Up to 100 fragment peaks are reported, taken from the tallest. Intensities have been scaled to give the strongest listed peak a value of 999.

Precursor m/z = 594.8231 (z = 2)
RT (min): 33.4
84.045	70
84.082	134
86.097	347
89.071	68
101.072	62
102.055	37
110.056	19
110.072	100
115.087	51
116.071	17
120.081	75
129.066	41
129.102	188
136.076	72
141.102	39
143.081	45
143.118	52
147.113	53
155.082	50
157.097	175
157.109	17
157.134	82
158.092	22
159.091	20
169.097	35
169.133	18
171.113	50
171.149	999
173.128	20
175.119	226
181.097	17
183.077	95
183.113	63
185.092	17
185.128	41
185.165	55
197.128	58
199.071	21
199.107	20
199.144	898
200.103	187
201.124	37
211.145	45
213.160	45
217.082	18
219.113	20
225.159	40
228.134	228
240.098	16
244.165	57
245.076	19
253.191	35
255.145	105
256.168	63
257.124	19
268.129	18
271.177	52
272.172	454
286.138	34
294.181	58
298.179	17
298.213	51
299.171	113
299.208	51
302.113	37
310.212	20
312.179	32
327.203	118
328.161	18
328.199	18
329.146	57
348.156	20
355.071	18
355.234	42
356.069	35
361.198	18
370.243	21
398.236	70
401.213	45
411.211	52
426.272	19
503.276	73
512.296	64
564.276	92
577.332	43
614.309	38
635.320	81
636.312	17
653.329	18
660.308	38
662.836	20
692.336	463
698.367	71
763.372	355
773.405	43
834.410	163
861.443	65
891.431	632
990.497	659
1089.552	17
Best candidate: VVVGAAGAYEPR - 0.99
Modified residues: none; Mass error: +1.5 ppm; Explained intensity: 69%; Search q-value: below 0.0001; Protein match: Thymidine kinase (tdk, Q1D297); Organism: Myxococcus xanthus; Stretches of unproven order: none
Marked peaks: a2+ (171.149) | b2+ (199.144) | y10+ (990.497) | y9+ (891.431) | y6+ (692.336) | y2+ (272.172) | y7+ (763.372) | int VGA (228.134) | y1+ (175.119) | int VG-CO (129.102) | int GAA (200.103) | int VG (157.097) | y8+ (834.410) | int VVGA (327.203) | int VGAA (299.171) | y2-NH3+ (255.145) | y4+ (564.276) | y5+ (635.320) | imm Y (136.076) | imm E-H2O (84.045) | int VVG (256.168) | int GA-CO (101.072) | b3+ (298.213) | int AA-CO (115.087) | int AA (143.081) | y3+ (401.213) | b4+ (355.234) | int GA (129.066) | imm E (102.055) | y1-NH3+ (158.092) | int GAAG (257.124) | b5+ (426.272) | y1-H2O+ (157.109)

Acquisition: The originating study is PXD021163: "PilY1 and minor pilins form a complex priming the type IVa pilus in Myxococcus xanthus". The origin of the sample is Myxococcus xanthus DK 1622. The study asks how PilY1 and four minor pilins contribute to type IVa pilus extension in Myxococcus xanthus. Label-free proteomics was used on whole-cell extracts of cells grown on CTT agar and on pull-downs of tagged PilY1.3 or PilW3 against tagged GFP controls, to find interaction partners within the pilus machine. Conditions of this sample: strain: DK1622 derivative. The sample was digested using trypsin. Mass spectrometer: Q Exactive.